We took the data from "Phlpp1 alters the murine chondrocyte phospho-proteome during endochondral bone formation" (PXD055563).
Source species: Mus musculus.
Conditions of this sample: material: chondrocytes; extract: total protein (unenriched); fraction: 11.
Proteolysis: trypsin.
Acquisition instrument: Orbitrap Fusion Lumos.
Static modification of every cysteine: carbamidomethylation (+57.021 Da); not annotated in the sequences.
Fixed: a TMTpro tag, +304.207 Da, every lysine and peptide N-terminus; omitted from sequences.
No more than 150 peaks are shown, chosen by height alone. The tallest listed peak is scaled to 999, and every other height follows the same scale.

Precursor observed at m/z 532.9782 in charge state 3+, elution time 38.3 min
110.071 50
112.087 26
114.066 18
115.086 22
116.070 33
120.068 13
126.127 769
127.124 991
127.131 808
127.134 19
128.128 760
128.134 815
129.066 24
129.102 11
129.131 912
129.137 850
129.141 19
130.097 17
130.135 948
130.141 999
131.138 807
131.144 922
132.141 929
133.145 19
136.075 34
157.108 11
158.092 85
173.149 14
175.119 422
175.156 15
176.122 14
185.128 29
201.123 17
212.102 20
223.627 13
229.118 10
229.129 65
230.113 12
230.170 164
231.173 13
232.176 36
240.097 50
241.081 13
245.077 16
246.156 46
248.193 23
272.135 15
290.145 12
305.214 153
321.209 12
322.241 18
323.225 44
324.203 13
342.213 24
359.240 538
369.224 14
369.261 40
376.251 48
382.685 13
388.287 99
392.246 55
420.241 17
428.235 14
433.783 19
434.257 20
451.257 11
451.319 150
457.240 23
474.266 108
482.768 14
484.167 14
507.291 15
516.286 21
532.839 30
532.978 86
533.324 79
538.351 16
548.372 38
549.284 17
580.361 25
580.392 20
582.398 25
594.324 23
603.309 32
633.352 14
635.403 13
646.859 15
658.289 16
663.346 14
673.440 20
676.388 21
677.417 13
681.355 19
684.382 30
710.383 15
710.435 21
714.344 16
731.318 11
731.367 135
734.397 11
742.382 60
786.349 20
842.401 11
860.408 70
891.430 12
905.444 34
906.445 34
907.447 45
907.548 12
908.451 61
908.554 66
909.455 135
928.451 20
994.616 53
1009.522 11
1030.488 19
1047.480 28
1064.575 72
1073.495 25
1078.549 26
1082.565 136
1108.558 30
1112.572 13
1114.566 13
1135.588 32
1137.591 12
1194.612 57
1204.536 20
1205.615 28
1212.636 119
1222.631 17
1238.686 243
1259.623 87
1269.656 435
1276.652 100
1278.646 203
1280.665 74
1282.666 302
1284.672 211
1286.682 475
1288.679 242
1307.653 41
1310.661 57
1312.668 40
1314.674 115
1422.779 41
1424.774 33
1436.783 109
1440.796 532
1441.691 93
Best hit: KEQEDLAR, very high
Chemical formula: C56[13C]14H119N15[15N]4O22; Bond coverage: 7 of 7; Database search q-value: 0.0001; Taxon: Mus musculus; Precursor neutral mass: 1595.913 Da; Residues the ladder does not order: none
Fragment annotation: 112.087 -> Imm-R-NH3; 126.127 -> tag reporter; 127.124 -> tag reporter; 127.131 -> tag reporter; 127.134 -> tag reporter; 128.128 -> tag reporter; 128.134 -> tag reporter; 129.131 -> tag reporter; 129.137 -> tag reporter; 129.141 -> tag reporter; 130.135 -> tag reporter; 130.141 -> tag reporter; 131.138 -> tag reporter; 131.144 -> tag reporter; 132.141 -> tag reporter; 133.145 -> tag reporter; 157.108 -> y1-H2O; 158.092 -> y1-NH3; 175.119 -> y1; 176.122 -> y1 iso1; 229.129 -> y2-NH3; 246.156 -> y2; 305.214 -> cleaved tag; 342.213 -> y3-NH3; 359.240 -> y3; 369.261 -> b1²⁺; 433.783 -> b2²⁺; 457.240 -> y4-NH3; 474.266 -> y4; 532.978 -> precursor³⁺; 603.309 -> y5; 676.388 -> b6²⁺; 714.344 -> y6-NH3; 731.367 -> y6; 842.401 -> y7-H2O; 860.408 -> y7; 994.616 -> b3; 1238.686 -> b5